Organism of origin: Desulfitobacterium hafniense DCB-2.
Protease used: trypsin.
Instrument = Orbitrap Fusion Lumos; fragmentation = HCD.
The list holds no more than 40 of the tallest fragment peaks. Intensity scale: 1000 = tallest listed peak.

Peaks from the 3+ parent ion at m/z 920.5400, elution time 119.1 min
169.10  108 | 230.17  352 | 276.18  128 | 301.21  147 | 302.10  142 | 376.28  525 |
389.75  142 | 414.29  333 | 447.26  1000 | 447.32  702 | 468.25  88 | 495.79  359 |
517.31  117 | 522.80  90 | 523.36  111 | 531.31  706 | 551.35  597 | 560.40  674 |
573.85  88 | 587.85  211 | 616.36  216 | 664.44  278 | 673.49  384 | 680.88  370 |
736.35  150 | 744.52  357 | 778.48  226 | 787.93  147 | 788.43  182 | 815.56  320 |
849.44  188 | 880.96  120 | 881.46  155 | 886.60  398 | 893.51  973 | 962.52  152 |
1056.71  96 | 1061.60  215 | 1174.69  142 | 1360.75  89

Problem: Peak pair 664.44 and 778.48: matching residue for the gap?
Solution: Between the peaks lies a gap of 114.04, matching asparagine (N), for which the residue mass is 114.04.

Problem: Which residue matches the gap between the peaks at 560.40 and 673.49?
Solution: Observed difference: 113.09. Matching residue: leucine or isoleucine (L/I). Residue mass: 113.08.

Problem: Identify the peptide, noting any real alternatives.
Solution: [TMT6plex]-AIHINDPALGEVDEGIAAAILAK[TMT6plex] - near certain

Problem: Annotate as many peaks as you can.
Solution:
376.28  y1
447.32  y2
560.40  y3
673.49  y4
744.52  y5
815.56  y6
886.60  y7
1056.71  y9
301.21  b1
414.29  b2
551.35  b3
276.18  b3 2+
664.44  b4
778.48  b5
389.75  b5 2+
893.51  b6
447.26  b6 2+
495.79  b7 2+
1061.60  b8
531.31  b8 2+
1174.69  b9
587.85  b9 2+
616.36  b10 2+
1360.75  b11
680.88  b11 2+
787.93  b13 2+
880.96  b15 2+
522.80  b8-NH3 2+
523.36  a3
169.10  internal-PA
302.10  internal-DEG
468.25  internal-PALGE
230.17  tag ion
788.43  b13 2+ isotope
881.46  b15 2+ isotope

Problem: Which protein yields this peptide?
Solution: Electron transfer flavoprotein subunit beta (Dhaf_2862, B8FXG6), residues 81 to 103.

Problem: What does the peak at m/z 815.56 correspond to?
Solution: The m/z 815.56 peak is y6, meaning the last 6 residues (AAILAK), charge 1+.

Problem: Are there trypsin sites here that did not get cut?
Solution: None were missed.